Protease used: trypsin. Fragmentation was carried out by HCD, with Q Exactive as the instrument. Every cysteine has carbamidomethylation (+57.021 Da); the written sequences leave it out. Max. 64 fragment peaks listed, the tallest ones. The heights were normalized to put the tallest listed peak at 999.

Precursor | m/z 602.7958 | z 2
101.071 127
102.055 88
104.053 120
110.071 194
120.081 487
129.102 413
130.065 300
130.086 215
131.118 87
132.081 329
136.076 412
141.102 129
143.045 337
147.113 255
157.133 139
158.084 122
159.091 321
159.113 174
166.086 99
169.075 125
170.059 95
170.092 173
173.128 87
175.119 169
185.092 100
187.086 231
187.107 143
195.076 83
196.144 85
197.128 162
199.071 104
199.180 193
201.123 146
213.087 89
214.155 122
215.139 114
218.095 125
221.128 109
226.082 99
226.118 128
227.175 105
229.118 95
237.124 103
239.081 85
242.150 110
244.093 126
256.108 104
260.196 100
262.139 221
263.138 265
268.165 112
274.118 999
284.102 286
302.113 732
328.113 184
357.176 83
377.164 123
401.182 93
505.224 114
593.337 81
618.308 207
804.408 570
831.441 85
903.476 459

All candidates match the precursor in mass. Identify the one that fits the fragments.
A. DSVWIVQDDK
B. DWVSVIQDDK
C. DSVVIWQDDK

B; DWVSVIQDDK. Matched b and y fragment ions: 4 for A, 9 for B and 4 for C.

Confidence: confident, 99%
Marked peaks: 101.071 (imm Q), 129.102 (y1-H2O), 130.086 (y1-NH3), 147.113 (y1), 159.091 (imm W), 262.139 (y2), 274.118 (a2), 284.102 (b2-H2O), 302.113 (b2), 357.176 (internal IQD), 377.164 (y3), 401.182 (b3), 505.224 (y4), 618.308 (y5), 804.408 (y7), 903.476 (y8)